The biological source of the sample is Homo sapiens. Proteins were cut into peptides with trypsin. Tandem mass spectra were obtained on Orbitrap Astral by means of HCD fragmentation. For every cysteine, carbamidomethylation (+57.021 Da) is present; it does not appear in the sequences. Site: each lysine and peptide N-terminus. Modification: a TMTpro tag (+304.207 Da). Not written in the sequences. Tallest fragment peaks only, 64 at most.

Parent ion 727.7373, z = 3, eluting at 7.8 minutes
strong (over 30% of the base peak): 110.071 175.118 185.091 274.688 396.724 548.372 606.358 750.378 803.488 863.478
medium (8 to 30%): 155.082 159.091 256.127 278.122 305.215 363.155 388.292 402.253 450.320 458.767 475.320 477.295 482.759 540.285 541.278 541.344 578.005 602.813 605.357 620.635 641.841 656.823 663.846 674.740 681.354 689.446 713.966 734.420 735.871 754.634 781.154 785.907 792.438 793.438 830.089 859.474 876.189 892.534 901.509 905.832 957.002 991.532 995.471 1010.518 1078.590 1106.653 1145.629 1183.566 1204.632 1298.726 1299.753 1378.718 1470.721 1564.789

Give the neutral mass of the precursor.
(m/z − 1.00728) × 3 = 2180.190 Da.

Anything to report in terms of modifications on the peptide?
No, none.

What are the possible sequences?
GLMWAQQGTTPGTPK
Confidence in the match: 99%
Other possibilities: n/a

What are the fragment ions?
m/z 548.372: y2
m/z 606.358: b3
m/z 803.488: y5
m/z 274.688: y2 2+
m/z 863.478: b5
m/z 159.091: W immonium
m/z 402.253: y5 2+
m/z 475.320: b2
m/z 792.438: b4
m/z 991.532: b6
m/z 256.127: int. TPG
m/z 1378.718: b10
m/z 305.215: cleaved tag

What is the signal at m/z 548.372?
The signal at m/z 548.372 corresponds to y2, namely the last 2 residues (PK), charge 1+.

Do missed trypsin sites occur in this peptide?
None.